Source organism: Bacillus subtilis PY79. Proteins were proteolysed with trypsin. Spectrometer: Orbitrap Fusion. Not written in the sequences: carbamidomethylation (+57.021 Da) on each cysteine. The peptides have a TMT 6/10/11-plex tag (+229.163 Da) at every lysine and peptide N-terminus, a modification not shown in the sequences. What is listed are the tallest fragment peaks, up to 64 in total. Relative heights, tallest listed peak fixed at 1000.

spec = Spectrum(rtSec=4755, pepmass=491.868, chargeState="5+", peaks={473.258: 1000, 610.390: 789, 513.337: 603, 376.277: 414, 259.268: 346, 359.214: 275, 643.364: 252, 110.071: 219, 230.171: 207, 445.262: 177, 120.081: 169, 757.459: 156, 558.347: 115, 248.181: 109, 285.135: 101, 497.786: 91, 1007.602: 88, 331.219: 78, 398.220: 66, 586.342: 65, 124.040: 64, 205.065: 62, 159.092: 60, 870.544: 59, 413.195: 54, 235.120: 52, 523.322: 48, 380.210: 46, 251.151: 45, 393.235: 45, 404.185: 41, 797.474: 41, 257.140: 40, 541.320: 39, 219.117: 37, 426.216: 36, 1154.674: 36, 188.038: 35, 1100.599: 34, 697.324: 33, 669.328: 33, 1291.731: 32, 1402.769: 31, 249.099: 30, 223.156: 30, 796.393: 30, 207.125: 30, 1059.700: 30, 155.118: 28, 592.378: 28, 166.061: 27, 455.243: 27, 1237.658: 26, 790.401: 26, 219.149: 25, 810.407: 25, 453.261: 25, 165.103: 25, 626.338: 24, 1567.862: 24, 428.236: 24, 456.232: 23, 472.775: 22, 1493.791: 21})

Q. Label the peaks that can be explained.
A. 376.277: y1 +K, 513.337: y2 +H, 610.390: y3 +P, 757.459: y4 +F, 870.544: y5 +L, 1007.602: y6 +H, 1154.674: y7 +F, 1291.731: y8 +H, 359.214: b1 +E, 473.258: b2 +N, 586.342: b3 +I, 643.364: b4 +G, 790.401: b5 +M(ox), 592.378: y3-H2O, 1402.769: y9-NH3, 455.243: b2-H2O, 456.232: b2-NH3, 626.338: b4-NH3, 1100.599: b8-CH4SO, 1237.658: b9-CH4SO, 331.219: a1, 445.262: a2, 558.347: a3, 205.065: internal GM(ox), 207.125: internal PH-CO, 223.156: internal HL-CO, 235.120: internal PH, 251.151: internal HL, 257.140: internal HF-CO, 285.135: internal HF, 398.220: internal FHL, 413.195: internal FQH, 110.071: imm(H), 120.081: imm(F), 230.171: tag ion

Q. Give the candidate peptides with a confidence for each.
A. ENIGM(ox)VFQHFHLFPHK (prob. 0.99)

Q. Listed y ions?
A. y1, y2, y3, y4, y5, y6, y7 and y8.

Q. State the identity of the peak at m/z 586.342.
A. The ion b3 gives the peak at m/z 586.342; it corresponds to the first 3 residues (ENI), charge 1+.